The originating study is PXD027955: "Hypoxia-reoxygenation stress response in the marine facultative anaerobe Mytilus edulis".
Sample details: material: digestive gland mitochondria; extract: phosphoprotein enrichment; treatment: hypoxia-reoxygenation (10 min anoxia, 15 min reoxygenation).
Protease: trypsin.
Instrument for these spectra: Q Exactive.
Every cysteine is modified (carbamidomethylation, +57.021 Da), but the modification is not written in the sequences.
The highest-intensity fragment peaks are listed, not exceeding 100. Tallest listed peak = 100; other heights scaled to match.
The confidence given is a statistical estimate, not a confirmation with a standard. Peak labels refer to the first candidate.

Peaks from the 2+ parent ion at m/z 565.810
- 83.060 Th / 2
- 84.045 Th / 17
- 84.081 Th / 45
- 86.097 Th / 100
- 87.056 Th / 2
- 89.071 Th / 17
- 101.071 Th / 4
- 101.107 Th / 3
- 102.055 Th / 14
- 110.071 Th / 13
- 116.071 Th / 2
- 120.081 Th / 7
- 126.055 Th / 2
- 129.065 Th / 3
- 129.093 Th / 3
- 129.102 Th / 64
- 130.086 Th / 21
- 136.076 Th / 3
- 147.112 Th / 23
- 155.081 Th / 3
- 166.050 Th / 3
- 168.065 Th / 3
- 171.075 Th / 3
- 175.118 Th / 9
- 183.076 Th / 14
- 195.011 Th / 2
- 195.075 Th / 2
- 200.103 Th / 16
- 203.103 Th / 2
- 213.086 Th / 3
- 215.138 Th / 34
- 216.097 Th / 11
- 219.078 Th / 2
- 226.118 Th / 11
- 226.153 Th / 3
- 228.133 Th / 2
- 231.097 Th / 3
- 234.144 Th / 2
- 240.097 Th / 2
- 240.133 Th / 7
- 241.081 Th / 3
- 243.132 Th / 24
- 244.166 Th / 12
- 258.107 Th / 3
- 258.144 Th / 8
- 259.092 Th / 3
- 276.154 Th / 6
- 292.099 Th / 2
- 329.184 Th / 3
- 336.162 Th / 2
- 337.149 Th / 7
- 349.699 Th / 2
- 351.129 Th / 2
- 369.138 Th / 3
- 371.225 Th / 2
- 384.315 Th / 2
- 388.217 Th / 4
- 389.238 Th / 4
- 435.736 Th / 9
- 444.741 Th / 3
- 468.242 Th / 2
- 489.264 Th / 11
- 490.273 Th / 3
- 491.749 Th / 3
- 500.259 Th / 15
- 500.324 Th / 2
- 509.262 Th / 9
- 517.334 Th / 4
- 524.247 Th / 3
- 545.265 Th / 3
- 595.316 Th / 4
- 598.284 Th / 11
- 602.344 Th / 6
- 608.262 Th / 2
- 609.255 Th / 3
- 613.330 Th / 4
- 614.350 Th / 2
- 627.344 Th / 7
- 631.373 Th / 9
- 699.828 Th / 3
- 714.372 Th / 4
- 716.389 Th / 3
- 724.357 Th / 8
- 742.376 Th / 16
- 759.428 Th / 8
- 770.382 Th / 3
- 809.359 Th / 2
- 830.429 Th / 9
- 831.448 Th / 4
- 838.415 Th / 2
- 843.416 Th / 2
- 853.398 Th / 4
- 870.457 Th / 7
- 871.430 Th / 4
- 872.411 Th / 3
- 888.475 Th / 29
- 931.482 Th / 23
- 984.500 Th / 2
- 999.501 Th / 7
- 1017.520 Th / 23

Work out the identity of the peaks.
84.045 -> Imm-E-18 | 84.081 -> Imm-K-17 | 86.097 -> Imm-L/I | 87.056 -> Imm-N | 101.071 -> Imm-Q | 101.107 -> Imm-K | 102.055 -> Imm-E | 129.102 -> y1-18 | 130.086 -> y1-17 | 147.112 -> y1 | 215.138 -> a2 | 231.097 -> internal EE-28 | 240.097 -> internal EQ-18 | 241.081 -> internal EE-18 | 243.132 -> b2 | 258.107 -> internal EQ | 258.144 -> y2-18 | 259.092 -> internal EE | 276.154 -> y2 | 371.225 -> y3-18 | 389.238 -> y3 | 435.736 -> y7-18(2+) | 444.741 -> y7(2+) | 500.259 -> y8-18(2+) | 509.262 -> y8(2+) | 517.334 -> y4 | 614.350 -> y5-17 | 631.373 -> y5 | 714.372 -> a6 | 724.357 -> b6-18 | 742.376 -> b6 | 759.428 -> y6 | 838.415 -> b7-17 | 870.457 -> y7-18 | 888.475 -> y7 | 984.500 -> b8 | 999.501 -> y8-18 | 1017.520 -> y8

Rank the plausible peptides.
IEEQNKLEK, probability 0.90

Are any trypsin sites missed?
Yes; the enzyme missed 1, after K6.

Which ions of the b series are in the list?
b2, b6 and b8.